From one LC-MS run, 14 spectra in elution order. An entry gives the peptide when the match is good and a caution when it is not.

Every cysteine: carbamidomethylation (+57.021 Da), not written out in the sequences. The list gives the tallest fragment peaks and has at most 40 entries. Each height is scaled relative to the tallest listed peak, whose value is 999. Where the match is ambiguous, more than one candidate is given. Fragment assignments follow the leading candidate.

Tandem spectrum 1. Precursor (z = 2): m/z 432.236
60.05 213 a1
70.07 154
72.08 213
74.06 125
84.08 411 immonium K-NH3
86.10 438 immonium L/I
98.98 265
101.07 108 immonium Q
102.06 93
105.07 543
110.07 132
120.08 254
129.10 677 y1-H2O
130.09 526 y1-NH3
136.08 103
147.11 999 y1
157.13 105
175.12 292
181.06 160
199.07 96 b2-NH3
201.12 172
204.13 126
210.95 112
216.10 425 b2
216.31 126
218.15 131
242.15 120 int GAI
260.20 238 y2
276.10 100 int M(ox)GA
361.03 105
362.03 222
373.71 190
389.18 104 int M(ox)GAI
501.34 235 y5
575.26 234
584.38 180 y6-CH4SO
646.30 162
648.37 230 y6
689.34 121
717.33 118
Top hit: SQM(ox)GAIIK, 99%
Modifications: oxidation on M3 | Elemental formula: C36H66N10O12S | Matched intensity: 55% | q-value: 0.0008 | Protein's organism: Ectocarpus siliculosus | Order taken from the database: S1-Q2, G4-I6

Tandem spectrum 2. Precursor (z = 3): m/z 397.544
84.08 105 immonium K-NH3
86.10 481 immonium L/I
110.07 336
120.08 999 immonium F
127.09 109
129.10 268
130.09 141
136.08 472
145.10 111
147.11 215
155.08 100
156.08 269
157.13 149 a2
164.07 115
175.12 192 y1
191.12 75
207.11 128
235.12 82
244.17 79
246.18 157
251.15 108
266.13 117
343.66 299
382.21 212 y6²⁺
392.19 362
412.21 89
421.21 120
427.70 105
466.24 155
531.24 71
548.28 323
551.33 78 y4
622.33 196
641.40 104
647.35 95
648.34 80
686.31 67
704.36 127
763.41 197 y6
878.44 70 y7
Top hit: LAQDPDTFKR, 90%
Modifications: none | Elemental formula: C52H83N15O17 | Matched intensity: 33% | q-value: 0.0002 | Protein's organism: Ectocarpus siliculosus | Order taken from the database: L1-Q3, P5-D6, T7-K9

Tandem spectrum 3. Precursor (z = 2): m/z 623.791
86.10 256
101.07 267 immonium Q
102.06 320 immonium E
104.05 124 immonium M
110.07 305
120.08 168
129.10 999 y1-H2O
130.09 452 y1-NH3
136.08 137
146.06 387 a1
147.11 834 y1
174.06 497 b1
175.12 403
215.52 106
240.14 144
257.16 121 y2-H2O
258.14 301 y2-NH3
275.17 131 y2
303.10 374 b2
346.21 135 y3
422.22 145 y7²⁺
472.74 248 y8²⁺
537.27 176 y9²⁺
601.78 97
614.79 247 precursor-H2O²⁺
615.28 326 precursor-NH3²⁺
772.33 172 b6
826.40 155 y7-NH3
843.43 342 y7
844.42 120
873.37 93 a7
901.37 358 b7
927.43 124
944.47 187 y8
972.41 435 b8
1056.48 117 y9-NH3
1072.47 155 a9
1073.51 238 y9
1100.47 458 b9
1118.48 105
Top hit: (ac)-METPRDEAQK, 99%
Modifications: acetylation on the N-terminus | Elemental formula: C50H83N15O20S | Matched intensity: 82% | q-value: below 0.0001 | Protein's organism: Ectocarpus siliculosus | Order taken from the database: P4-D6

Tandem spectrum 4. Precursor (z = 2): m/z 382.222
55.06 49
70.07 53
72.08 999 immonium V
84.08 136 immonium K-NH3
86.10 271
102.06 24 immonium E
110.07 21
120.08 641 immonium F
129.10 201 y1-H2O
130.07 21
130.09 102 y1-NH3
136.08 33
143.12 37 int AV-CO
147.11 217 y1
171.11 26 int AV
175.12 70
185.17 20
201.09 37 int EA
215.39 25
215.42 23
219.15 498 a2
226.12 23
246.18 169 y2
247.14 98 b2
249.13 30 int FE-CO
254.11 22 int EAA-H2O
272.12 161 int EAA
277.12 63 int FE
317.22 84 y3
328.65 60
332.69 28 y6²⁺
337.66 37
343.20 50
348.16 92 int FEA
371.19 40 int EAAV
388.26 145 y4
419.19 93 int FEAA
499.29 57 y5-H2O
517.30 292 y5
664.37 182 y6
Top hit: VFEAAVK, 99%
Modifications: none | Elemental formula: C36H58N8O10 | Matched intensity: 86% | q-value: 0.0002 | Protein's organism: Ectocarpus siliculosus | Order taken from the database: none

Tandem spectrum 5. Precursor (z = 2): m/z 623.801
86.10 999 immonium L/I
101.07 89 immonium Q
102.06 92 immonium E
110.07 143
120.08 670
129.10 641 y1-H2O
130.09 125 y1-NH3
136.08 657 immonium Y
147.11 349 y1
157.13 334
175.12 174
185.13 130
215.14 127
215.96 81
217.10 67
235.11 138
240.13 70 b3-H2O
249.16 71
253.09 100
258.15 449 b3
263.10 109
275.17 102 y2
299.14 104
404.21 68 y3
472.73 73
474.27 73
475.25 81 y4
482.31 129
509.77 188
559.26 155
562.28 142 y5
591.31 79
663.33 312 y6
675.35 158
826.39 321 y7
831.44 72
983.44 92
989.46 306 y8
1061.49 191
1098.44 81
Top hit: SGIYYTSAEQK, 99%
Modifications: none | Elemental formula: C55H83N13O20 | Matched intensity: 58% | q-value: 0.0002 | Protein's organism: Ectocarpus siliculosus | Order taken from the database: S1-I3

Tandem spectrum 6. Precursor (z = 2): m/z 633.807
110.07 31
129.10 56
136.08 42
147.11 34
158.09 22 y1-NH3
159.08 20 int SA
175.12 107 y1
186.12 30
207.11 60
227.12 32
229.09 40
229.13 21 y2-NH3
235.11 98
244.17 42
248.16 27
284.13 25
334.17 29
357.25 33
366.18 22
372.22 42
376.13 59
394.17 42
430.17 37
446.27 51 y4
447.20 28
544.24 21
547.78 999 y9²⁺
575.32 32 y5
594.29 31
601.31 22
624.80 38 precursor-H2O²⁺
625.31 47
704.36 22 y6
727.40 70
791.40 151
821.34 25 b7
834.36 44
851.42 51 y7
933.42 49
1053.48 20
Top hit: GDSRFEELSAR, 99%
Modifications: none | Elemental formula: C52H83N17O20 | Matched intensity: 52% | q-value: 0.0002 | Protein's organism: Ectocarpus siliculosus | Order taken from the database: G1-D2, S3-R4, L8-A10

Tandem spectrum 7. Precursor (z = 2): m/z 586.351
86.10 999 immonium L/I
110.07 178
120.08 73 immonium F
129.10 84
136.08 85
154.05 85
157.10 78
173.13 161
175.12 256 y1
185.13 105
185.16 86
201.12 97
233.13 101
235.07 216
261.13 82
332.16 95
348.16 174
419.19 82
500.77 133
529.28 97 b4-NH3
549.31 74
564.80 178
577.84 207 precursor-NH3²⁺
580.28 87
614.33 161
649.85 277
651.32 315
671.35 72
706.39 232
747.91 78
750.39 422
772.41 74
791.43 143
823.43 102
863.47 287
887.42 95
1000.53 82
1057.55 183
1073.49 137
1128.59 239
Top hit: RLFEGPALLR, 60%; else other, 40%

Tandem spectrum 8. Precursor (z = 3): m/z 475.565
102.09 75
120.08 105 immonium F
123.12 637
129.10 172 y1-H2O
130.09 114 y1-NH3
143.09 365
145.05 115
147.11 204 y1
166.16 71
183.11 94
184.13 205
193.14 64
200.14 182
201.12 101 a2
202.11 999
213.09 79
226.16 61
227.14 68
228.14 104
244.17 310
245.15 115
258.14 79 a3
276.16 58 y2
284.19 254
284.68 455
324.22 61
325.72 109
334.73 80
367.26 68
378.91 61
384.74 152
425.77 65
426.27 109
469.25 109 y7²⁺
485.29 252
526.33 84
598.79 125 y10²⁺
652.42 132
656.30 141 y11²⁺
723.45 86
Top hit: LDGSDFRNPFEK, 90%
Modifications: none | Elemental formula: C63H93N17O21 | Matched intensity: 18% | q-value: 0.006 | Protein's organism: Ectocarpus siliculosus | Order taken from the database: G3-D5, F6-F10

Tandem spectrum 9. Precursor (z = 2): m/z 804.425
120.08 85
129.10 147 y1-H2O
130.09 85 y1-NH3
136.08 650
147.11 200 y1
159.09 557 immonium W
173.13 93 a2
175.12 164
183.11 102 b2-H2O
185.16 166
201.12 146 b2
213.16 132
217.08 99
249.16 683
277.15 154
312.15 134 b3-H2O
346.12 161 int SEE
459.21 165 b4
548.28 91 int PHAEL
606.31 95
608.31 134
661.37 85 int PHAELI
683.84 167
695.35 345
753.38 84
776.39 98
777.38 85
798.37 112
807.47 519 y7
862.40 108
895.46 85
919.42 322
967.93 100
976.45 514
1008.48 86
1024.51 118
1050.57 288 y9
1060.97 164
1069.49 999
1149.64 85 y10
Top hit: LSEEVGWPHAELIK, 90%
Modifications: none | Elemental formula: C74H114N18O22 | Matched intensity: 33% | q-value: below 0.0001 | Protein's organism: Ectocarpus siliculosus | Order taken from the database: L1-S2, G6-W7, P8-I13

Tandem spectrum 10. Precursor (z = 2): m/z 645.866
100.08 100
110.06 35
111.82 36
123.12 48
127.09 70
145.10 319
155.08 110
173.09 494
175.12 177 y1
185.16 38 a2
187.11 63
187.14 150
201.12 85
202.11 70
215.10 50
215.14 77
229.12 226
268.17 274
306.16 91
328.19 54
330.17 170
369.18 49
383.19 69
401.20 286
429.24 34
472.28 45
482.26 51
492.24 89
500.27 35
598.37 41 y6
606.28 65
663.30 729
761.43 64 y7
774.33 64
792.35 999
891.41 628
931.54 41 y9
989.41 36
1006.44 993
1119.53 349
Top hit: VIM(ox)GLYGAVVPR, 90%
Modifications: oxidation on M3 | Elemental formula: C59H99N15O15S | Matched intensity: 5% | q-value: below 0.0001 | Protein's organism: Ectocarpus siliculosus | Order taken from the database: V1-M3, G4-L5, G7-P11
Another precursor seems to contribute: ATLDVEGNWMR/2 at m/z 646.31, with 173.09 (b2), 306.16 (y2), 401.20 (b4), 492.24 (y3), 500.27 (b5), 606.28 (y4), 663.30 (y5), 792.35 (y6), 891.41 (y7), 1006.44 (y8), 1119.53 (y9)

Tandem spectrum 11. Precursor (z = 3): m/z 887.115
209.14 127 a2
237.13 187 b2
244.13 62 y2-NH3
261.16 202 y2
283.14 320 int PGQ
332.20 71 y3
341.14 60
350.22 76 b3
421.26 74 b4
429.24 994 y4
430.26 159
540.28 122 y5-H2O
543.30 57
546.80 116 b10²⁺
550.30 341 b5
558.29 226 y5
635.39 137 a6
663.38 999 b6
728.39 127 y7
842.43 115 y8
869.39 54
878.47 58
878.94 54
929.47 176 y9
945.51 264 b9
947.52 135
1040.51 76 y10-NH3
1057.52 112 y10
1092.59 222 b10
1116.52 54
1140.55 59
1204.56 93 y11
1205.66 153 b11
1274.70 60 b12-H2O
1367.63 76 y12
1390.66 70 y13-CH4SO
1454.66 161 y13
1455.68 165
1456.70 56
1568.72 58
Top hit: HVLAEIPGQFISYM(ox)QSNGIEPANK, 99%
Modifications: oxidation on M14 | Elemental formula: C118H183N31O37S | Matched intensity: 86% | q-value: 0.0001 | Protein's organism: Ectocarpus siliculosus | Order taken from the database: H1-V2, P7-Q9, G18-I19, N23-K24

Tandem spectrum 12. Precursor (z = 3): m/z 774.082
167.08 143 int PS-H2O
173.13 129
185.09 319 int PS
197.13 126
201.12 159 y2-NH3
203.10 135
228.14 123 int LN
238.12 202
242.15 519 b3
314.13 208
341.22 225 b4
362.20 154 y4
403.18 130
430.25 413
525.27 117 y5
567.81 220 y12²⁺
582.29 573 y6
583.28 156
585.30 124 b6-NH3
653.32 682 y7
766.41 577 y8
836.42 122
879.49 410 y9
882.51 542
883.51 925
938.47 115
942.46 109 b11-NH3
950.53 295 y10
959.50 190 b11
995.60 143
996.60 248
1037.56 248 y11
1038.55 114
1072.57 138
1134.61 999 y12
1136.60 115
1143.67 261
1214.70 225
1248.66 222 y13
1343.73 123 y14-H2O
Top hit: GAIVNFGSAAALNPSALLAGYSGAK, 99%
Modifications: none | Elemental formula: C104H166N28O32 | Matched intensity: 59% | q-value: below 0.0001 | Protein's organism: Ectocarpus siliculosus | Order taken from the database: G1-I3, N5-A11, S22-K25

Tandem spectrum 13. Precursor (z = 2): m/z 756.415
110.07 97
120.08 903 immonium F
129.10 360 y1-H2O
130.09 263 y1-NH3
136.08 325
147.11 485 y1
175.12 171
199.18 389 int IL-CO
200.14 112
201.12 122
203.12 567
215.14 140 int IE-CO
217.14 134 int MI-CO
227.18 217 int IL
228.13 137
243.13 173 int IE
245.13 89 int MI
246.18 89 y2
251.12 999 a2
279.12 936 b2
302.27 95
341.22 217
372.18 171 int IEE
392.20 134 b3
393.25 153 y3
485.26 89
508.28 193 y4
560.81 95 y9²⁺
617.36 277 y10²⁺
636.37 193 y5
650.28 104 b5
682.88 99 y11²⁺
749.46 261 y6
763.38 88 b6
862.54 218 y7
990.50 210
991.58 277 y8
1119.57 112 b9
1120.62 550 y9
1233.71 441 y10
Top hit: FMIEEILKDFVK, 99%
Modifications: none | Elemental formula: C72H114N14O19S | Matched intensity: 80% | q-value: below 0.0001 | Protein's organism: Ectocarpus siliculosus | Order taken from the database: none

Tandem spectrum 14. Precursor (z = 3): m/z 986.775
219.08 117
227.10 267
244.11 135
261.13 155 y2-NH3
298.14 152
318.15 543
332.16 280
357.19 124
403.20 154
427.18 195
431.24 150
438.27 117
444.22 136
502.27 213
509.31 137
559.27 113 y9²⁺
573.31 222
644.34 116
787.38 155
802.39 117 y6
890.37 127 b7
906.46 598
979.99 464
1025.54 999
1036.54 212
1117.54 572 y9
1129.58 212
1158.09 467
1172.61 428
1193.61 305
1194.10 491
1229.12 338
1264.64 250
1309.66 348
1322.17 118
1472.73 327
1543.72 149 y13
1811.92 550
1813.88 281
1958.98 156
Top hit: MMLEEQQYQFSPEAEPAFFDYVMK, 60%; else other, 40%
Another precursor seems to contribute: VAM(ox)LAAAGWIFPEIYHFPGNTVLGPDR/3 at m/z 986.84, with 318.15 (b3), 444.22 (y4), 502.27 (b5), 573.31 (b6), 644.34 (b7), 1025.54 (y10), 1172.61 (y11), 1309.66 (y12), 1472.73 (y13), 1811.92 (y16), 1958.98 (y17)

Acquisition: The analysed material came from Ectocarpus siliculosus. Sample conditions: strain: Ec32; material: histones from isolated nuclei; extract: acid-extracted histones, SDS-PAGE gel band, protease digest. enzyme=trypsin. Spectra were acquired by HCD fragmentation; the instrument was Q Exactive HF-X.